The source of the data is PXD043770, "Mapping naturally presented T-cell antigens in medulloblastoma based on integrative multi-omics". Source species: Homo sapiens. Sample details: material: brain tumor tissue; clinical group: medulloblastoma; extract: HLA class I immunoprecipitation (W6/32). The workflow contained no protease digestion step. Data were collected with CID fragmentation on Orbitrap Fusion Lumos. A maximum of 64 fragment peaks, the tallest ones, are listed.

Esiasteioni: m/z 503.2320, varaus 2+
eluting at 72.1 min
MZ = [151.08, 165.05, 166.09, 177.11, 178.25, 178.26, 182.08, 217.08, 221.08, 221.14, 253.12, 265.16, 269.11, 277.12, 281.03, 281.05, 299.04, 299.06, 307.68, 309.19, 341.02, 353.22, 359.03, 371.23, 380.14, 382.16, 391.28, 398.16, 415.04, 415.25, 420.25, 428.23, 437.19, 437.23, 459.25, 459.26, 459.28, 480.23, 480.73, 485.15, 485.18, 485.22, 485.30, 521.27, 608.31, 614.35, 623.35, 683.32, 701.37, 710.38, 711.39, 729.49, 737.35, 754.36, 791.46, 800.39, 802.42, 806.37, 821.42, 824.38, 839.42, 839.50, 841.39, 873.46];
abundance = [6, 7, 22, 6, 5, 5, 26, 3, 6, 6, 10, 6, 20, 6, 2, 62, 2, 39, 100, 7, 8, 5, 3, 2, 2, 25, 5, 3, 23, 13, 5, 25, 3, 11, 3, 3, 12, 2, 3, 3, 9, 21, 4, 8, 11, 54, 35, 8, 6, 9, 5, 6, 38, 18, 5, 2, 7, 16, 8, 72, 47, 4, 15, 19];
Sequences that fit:
1. FPYLSESY	very strong
Molecular formula: C49H64N8O15; Theoretical neutral mass: 1004.4491 Da; Explained intensity: 22%; Source protein: N-acetyl-D-glucosamine kinase (NAGK, Q9UJ70); Precursor neutral mass: 1004.449 Da
Labelled peaks: y1 (182.08); y2 (269.11); y3-H2O (380.14); y3 (398.16); y4 (485.18); b4 (521.27); b5 (608.31); b6 (737.35); b7-H2O (806.37); b7 (824.38)
Likely co-fragmented peptide: NPVQALSEF, 2+, precursor 502.76. Ions: y1 (166.09); y3 (382.16); b6 (623.35); b7 (710.38); b8 (839.42)